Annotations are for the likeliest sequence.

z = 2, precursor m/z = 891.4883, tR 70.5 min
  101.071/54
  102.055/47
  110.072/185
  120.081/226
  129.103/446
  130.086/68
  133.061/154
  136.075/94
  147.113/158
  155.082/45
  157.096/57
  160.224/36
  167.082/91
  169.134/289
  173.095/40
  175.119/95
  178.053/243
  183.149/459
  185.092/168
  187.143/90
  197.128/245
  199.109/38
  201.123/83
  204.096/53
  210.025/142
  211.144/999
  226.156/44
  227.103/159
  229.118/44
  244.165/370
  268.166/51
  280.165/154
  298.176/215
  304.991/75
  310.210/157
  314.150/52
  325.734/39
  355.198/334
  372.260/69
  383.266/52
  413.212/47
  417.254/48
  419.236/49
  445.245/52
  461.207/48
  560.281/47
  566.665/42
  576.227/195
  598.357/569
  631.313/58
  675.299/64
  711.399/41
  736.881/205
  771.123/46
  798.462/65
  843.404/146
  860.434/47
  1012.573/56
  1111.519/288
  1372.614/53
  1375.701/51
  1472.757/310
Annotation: y1+ 147.11, y2+ 244.17, y3+ 372.26, y5+ 598.36, y7+ 798.46, y9+ 1012.57, y12+ 1375.70, y13+ 1472.76, y13++ 736.88, b2+ 211.14, b3+ 310.21, y1-H2O+ 129.10, y1-NH3+ 130.09, y2-H2O+ 226.16, a2+ 183.15, int. PS-CO 157.10, int. PS-H2O 167.08, int. PV-CO 169.13, int. PS 185.09, int. PV 197.13, int. PE-CO 199.11, int. SI 201.12, int. PE 227.10, int. PEK 355.20, int. PSFED 576.23, int. PSFEDV 675.30, imm E 102.06, imm F 120.08
Candidate: LPVPSFEDVSIPEKPK
Conf.: 99%
Chemical formula: C83H132N18O25; Backbone bonds with an ion: 9 of 15; Protein match: Large ribosomal subunit protein uL16m (MRPL16, Q9NX20); Location: 34-49; Organism: Homo sapiens
Likely also present: LPSLFNPGNPDAFHEK [z=2] - b3+ 298.18, y3+ 413.21, y4+ 560.28, y7+ 843.40, y10+ 1111.52

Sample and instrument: The sample was sourced from Homo sapiens. The spectra were recorded with HCD fragmentation.